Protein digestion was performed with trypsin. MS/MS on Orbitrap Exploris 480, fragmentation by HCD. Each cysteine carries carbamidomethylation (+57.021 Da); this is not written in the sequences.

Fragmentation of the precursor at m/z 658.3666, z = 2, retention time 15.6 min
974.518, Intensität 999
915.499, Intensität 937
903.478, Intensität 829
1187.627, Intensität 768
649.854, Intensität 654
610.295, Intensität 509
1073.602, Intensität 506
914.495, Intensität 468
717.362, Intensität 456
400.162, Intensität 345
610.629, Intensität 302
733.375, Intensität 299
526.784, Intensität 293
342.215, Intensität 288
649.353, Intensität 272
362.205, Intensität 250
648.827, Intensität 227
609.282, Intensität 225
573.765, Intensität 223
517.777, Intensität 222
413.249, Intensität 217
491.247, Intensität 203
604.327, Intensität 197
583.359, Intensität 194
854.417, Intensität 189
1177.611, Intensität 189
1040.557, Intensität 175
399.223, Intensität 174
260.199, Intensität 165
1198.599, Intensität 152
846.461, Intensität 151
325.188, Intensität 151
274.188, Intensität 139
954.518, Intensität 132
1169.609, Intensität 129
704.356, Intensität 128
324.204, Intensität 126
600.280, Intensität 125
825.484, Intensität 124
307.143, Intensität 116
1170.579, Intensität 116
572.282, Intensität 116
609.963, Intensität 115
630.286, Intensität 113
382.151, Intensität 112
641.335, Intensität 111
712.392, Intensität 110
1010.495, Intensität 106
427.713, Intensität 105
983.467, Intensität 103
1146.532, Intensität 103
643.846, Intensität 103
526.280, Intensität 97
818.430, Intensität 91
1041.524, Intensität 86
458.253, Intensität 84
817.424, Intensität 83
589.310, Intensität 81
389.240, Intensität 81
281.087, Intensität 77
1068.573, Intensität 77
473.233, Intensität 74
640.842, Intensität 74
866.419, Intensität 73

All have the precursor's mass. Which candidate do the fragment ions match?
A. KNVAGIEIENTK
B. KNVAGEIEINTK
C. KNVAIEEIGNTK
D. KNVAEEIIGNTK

KNVAGIEIENTK, labeled A. For the b and y ions, the match counts are 17 for A, 13 for B, 10 for C and 10 for D.

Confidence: 99%
Interpreted peaks: 324.204 b3-H2O, 325.188 b3-NH3, 342.215 b3, 362.205 y3, 413.249 b4, 473.233 y4-H2O, 491.247 y4, 526.280 b10-NH3++, 583.359 b6, 604.327 y5, 649.353 parent-H2O++, 649.854 parent-NH3++, 712.392 b7, 733.375 y6, 825.484 b8, 846.461 y7, 903.478 y8, 954.518 b9, 974.518 y9, 1068.573 b10, 1073.602 y10, 1169.609 b11, 1187.627 y11